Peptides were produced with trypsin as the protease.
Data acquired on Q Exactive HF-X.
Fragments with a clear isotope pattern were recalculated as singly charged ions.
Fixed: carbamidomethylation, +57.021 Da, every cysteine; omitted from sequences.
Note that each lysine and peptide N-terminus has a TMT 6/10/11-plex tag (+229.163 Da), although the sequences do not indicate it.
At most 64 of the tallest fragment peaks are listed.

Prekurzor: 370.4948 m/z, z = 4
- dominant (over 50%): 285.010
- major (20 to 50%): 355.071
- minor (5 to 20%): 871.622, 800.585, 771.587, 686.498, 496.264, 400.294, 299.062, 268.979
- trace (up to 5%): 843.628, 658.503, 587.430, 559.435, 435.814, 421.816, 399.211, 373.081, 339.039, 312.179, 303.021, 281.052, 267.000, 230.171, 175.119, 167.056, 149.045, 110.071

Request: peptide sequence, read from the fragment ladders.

The precursor has m/z 370.4948 and charge 4+, which gives a neutral mass of 1477.950 Da.

y series from the C-terminal end, starting value H2O + H+ (19.018):
y1 175.119: +156.101 = R
y2 312.179: +137.060 = H
y3 399.211: +87.032 = S
y4 496.264: +97.053 = P
MH+ minus the last y ion: 982.69 = residues left unassigned

b ions read from the N-terminal end; the starting point is a proton (1.007):
b1 587.430: +586.423 = K(+229.16) with the terminal +229.16
b2 686.498: +99.068 = V

The complement of y 496.264 lies 297.20 from b 686.498: residues left unassigned

Reading, N- to C-terminus: KV{297.20}PSHR (unresolved stretches are given as masses).

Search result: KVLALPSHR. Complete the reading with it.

297.20: LAL, 297.205 by calculation
The whole peptide comes to 1477.950 Da, against 1477.950 measured.

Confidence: near certain, 99%
Ion assignments: {"imm(H)": 110.071, "y1": 175.119, "whole tag": 230.171, "y2": 312.179, "y3": 399.211, "b3^2": 400.294, "b4^2": 435.814, "y4": 496.264, "a1": 559.435, "b1": 587.430, "a2": 658.503, "b2": 686.498, "a3": 771.587}